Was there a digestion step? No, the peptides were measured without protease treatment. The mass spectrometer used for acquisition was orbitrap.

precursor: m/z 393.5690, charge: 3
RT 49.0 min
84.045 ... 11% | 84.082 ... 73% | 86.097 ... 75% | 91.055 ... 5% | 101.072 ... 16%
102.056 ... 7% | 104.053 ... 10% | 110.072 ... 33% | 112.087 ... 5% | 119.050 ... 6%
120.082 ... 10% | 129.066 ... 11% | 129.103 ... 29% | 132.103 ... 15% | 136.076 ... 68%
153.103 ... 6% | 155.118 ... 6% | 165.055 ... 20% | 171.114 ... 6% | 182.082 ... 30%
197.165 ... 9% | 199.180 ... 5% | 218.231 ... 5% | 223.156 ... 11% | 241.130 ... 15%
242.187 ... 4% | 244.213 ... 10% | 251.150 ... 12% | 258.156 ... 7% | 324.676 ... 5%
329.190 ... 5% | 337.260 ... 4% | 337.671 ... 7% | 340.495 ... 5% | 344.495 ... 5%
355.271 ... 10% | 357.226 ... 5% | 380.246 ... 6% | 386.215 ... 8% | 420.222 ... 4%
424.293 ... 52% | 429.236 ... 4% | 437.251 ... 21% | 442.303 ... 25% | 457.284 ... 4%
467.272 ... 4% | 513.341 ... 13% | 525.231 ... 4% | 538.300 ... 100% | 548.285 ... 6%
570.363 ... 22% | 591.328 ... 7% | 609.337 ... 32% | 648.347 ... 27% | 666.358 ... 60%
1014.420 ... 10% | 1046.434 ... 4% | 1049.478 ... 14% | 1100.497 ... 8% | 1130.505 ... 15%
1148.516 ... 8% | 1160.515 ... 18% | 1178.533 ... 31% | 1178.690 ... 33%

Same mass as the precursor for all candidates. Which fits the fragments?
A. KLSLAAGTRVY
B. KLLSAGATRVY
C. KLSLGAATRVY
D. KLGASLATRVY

Selected: B, KLLSAGATRVY. Matches among the b and y ions: 7 for A, 10 for B, 7 for C and 7 for D.

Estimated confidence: confident
Ions assigned:
182.082 y1
437.251 y3
538.300 y4
609.337 y5
666.358 y6
242.187 b2
355.271 b3
442.303 b4
513.341 b5
570.363 b6
420.222 y3-17
591.328 y5-18
648.347 y6-18
324.676 y6-18^2
337.260 b3-18
424.293 b4-18
1178.690 prec
101.072 internal-AG-28
129.066 internal-AG
258.156 internal-TR
357.226 internal-TRV
386.215 internal-GATR
84.082 K-17 immonium
86.097 L/I immonium
112.087 R-17 immonium
136.076 Y immonium